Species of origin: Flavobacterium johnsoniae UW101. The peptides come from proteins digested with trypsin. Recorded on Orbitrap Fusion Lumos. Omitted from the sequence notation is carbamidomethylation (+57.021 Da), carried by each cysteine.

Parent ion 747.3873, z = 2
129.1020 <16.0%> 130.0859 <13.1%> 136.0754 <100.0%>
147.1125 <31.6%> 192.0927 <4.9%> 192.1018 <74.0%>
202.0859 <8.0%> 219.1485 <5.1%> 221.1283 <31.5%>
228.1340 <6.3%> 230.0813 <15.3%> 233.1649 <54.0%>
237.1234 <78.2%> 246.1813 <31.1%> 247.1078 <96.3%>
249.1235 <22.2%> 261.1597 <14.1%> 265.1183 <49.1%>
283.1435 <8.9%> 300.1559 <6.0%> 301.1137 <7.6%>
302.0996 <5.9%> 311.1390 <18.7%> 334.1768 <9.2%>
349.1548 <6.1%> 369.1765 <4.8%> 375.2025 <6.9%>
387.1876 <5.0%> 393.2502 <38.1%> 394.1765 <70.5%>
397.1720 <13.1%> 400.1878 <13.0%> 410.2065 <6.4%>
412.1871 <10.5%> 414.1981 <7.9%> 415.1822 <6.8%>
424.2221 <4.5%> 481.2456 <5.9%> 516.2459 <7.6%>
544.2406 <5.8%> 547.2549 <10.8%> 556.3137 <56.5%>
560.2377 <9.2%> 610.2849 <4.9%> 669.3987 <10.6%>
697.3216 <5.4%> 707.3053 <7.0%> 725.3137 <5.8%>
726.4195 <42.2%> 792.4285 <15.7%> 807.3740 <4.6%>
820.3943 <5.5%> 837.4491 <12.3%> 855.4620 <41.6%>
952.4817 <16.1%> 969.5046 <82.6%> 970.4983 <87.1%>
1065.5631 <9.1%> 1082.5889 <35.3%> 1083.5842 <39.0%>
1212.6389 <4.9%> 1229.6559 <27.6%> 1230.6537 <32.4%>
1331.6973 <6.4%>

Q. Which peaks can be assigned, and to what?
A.
y1 147.1125
y2 246.1813
y3 393.2502
y4 556.3137
y5 669.3987
y6 726.4195
y7 855.4620
y8 969.5046
y9 1082.5889
y10 1229.6559
b2 265.1183
b3 412.1871
y1-18 129.1020
y1-17 130.0859
y7-18 837.4491
y8-17 952.4817
y9-17 1065.5631
y10-17 1212.6389
b2-18 247.1078
b3-18 394.1765
b7-18 807.3740
a2 237.1234
internal TF-28 221.1283
internal LN 228.1340
internal FL-28 233.1649
internal TF 249.1235
internal FL 261.1597
internal YF-28 283.1435
internal EGI 300.1559
internal NEG 301.1137
internal YF 311.1390
internal GIY 334.1768
internal FLN 375.2025
internal YFV 410.2065
internal LNEG 414.1981
internal IYF 424.2221
internal GIYF 481.2456
immonium Y 136.0754
y9 isotope 1083.5842
y10 isotope 1230.6537

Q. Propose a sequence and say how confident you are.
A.
* YTFLNEGIYFVK (confidence 99%)

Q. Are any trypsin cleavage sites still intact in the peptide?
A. Count: 0.

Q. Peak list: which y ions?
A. y1, y2, y3, y4, y5, y6, y7, y8, y9 and y10.